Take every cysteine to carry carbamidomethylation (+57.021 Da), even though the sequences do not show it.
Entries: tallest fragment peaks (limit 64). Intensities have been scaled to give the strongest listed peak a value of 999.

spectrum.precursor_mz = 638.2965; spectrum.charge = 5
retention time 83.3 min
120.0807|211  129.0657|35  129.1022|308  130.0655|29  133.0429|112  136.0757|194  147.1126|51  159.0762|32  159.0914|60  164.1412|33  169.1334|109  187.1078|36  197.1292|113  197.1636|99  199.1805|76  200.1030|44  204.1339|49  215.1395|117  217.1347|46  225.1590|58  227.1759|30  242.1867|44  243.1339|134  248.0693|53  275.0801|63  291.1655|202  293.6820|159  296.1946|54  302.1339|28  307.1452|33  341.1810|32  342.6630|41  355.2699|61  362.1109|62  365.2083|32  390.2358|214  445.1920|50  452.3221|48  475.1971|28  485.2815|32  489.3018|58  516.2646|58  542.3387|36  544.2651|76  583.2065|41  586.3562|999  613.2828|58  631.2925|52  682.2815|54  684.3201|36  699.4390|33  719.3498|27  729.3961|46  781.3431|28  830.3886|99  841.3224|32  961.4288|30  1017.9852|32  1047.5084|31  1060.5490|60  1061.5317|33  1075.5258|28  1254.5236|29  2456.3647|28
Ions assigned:
147.1126,y1 +K
204.1339,y2 +G
291.1655,y3 +S
390.2358,y4 +V
489.3018,y5 +V
586.3562,y6 +P
293.6820,y6^2
699.4390,y7 +I
1060.5490,y10 +SCN
243.1339,b2 +LE
445.1920,b4 +SD
544.2651,b5 +V
631.2925,b6 +S
830.3886,b8 +AQ
961.4288,b9 +M
129.1022,y1-H2O
187.1078,y2-NH3
613.2828,b6-H2O
684.3201,b7-H2O
215.1395,a2
516.2646,a5
159.0762,int SA
169.1334,int PV-CO
197.1292,int PV
200.1030,int AQ
248.0693,int SC
275.0801,int CN
296.1946,int PVV
302.1339,int SDV
362.1109,int SCN
475.1971,int SCNI
133.0429,imm(C(cam))
136.0757,imm(Y)
Interpretation: LESDVSAQMEYCRTPCTVSCNIPVVSGK
Match probability: 0.99
Modifications: only the fixed ones | Formula: C131H215N37O47S4 | Theoretical neutral mass: 3186.4454 Da | Share of listed intensity explained: 72% | Bond coverage: 14 of 27 | Protein match: Fibrinogen beta chain (FGB, P02675) | Protein's organism: Homo sapiens | Order taken from the database: L1-E2, S3-D4, A7-Q8, E10-V18, S19-N21

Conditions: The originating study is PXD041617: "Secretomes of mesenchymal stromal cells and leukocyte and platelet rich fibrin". The sample under study is from Homo sapiens. Recorded for this sample: material: L-PRF conditioned medium; extract: conditioned medium, 3 kDa ultrafiltration. Digestion enzyme: trypsin. How were the spectra acquired? On LTQ Orbitrap Elite, using HCD.